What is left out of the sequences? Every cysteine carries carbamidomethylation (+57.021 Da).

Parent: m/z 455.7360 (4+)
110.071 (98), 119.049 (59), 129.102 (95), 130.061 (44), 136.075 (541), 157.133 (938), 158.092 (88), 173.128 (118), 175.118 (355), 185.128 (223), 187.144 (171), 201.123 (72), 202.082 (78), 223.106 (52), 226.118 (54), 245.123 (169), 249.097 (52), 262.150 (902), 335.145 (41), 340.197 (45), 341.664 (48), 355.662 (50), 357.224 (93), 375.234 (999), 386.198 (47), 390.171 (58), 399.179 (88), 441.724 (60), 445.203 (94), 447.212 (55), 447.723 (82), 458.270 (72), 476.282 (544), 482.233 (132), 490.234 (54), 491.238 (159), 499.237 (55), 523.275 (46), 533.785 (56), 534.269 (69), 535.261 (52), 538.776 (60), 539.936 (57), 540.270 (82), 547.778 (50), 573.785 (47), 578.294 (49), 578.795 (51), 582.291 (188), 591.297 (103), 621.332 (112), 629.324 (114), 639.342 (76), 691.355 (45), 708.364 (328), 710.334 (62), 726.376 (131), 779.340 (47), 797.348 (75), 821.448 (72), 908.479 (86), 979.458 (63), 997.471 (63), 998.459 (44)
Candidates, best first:
* AISNKDQHSISYTLSR (0.99)
Formula: C77H126N24O27
Precursor mass error: -4.1 ppm
Share of listed intensity explained: 79%
Bond coverage: 11 of 15
Taxon: Homo sapiens
Observed mass: 1818.915 Da
Order not fixed by the main ion series: A1-I2, S3-N4, K5-D6, Q7-H8
Fragment ions:
m/z 110.07: imm H
m/z 136.08: imm Y
m/z 157.13: a2
m/z 158.09: y1-NH3
m/z 173.13: IS-CO internal
m/z 175.12: y1
m/z 185.13: b2
m/z 201.12: IS internal
m/z 202.08: SN internal
m/z 245.12: y2-NH3
m/z 262.15: y2
m/z 357.22: y3-H2O
m/z 375.23: y3
m/z 386.20: b4
m/z 445.20: SNKD internal
m/z 447.72: b8^2
m/z 458.27: y4-H2O
m/z 476.28: y4
m/z 482.23: b9-H2O^2
m/z 491.24: b9^2
m/z 523.28: y9-H2O^2
m/z 538.78: b10-H2O^2
m/z 547.78: b10^2
m/z 582.29: b11-H2O^2
m/z 591.30: b11^2
m/z 621.33: y5-H2O
m/z 629.32: b6
m/z 639.34: y5
m/z 708.36: y6-H2O
m/z 726.38: y6
m/z 821.45: y7-H2O
m/z 908.48: y8-H2O

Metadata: The sample comes from Homo sapiens. The sample was digested using trypsin. Precursors were fragmented using HCD.